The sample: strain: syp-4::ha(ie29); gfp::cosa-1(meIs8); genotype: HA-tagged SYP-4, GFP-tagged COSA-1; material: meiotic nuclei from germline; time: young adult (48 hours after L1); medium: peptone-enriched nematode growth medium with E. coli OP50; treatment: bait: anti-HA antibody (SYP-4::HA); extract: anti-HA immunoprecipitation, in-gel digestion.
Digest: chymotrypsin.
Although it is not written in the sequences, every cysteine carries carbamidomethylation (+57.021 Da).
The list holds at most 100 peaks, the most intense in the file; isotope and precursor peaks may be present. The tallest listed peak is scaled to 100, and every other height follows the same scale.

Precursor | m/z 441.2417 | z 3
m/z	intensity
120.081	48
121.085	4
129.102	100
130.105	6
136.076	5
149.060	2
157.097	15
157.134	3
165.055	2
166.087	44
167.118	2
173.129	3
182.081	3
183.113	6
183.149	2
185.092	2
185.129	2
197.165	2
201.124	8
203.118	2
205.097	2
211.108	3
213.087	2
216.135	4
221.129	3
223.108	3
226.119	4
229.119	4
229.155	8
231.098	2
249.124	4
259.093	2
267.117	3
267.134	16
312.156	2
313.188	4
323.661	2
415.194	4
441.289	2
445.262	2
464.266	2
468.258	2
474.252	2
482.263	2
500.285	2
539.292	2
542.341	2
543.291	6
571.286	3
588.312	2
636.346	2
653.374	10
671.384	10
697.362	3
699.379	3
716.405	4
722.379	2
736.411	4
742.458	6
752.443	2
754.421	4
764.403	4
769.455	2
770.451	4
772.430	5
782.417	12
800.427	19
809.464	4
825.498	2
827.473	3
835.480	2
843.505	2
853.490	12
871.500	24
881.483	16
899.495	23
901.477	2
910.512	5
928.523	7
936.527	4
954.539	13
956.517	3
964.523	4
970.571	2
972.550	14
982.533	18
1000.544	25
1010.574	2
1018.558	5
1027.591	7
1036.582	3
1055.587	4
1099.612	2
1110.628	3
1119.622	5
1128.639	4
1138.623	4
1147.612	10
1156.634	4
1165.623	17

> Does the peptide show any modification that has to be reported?
No.

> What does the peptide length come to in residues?
A total of 11 residues.

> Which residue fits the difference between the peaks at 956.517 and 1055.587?
The residue matching the gap of 99.070 is valine (V), residue mass 99.068.

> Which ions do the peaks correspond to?
- 166.087: y1 +F
- 267.134: y2 +T
- 1036.582: y8
- 1165.623: y9 +E
- 157.097: b2 +GV
- 571.286: b5 +EER
- 699.379: b6 +K
- 827.473: b7 +K
- 956.517: b8 +E
- 1055.587: b9 +V
- 1156.634: b10 +T
- 249.124: y2-H2O
- 445.262: y7-H2O++
- 1147.612: y9-H2O
- 809.464: b7-H2O
- 1138.623: b10-H2O
- 129.102: a2
- 543.291: a5
- 671.384: a6
- 928.523: a8
- 1027.591: a9
- 1128.639: a10
- 173.129: int. VT-CO
- 183.113: int. VT-H2O
- 201.124: int. VT
- 211.108: int. VE-H2O
- 229.119: int. VE
- 231.098: int. EE-CO
- 259.093: int. EE
- 415.194: int. EER
- 542.341: int. ERKK
- 120.081: imm. F
- 121.085: imm. F iso1
- 130.105: a2 iso1

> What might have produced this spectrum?
GVEERKKEVTF, probability 99%

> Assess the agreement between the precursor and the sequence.
Theoretical m/z = 441.2419, thus error = -0.4 ppm.

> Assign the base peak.
For m/z 129.102, the assignment is a2: the first 2 residues (GV), charge 1+, minus CO.

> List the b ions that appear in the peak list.
b2, b5, b6, b7, b8, b9 and b10.